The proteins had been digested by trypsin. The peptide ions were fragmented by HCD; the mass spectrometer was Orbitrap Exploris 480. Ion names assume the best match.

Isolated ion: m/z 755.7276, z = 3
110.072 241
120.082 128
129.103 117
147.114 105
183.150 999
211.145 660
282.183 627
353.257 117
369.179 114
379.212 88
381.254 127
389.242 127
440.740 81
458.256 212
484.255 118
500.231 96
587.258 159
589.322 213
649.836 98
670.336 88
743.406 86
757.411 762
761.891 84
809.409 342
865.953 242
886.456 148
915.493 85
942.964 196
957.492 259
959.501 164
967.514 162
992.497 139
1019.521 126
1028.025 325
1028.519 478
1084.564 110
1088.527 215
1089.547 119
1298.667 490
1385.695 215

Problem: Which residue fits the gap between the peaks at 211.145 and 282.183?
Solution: The residue matching the gap of 71.038 is alanine (A), residue mass 71.037.

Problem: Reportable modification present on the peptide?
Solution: Negative.

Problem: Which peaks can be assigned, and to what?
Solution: Imm-H = 110.072; Imm-F = 120.082; y1-H2O = 129.103; y1 = 147.114; a2 = 183.150; b2 = 211.145; b3 = 282.183; a4 = 353.257; internal AEPA = 369.179; y7++ = 379.212; b4 = 381.254; y3 = 389.242; b9++ = 440.740; b10++ = 484.255; y5 = 589.322; y12++ = 649.836; b8 = 743.406; y7 = 757.411; y14++ = 761.891; y8 = 886.456; y18++ = 942.964; y9 = 957.492; b10 = 967.514; y19++ = 992.497; y20-NH3++ = 1019.521; y20++ = 1028.025; y20++ 13C = 1028.519; y21++ = 1084.564; y10 = 1088.527; y12 = 1298.667; y13 = 1385.695

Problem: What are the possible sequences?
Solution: PLAVSGAFHSPLMAEPAAELEK (confidence 99%)

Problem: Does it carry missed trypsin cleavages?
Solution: None.

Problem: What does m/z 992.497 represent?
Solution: The ion observed at m/z 992.497 is y19++. It represents the last 19 residues (VSGAFHSPLMAEPAAELEK), charge 2+.

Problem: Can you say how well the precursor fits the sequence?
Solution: Taking 755.7243 as the calculated m/z, the error equals +4.4 ppm.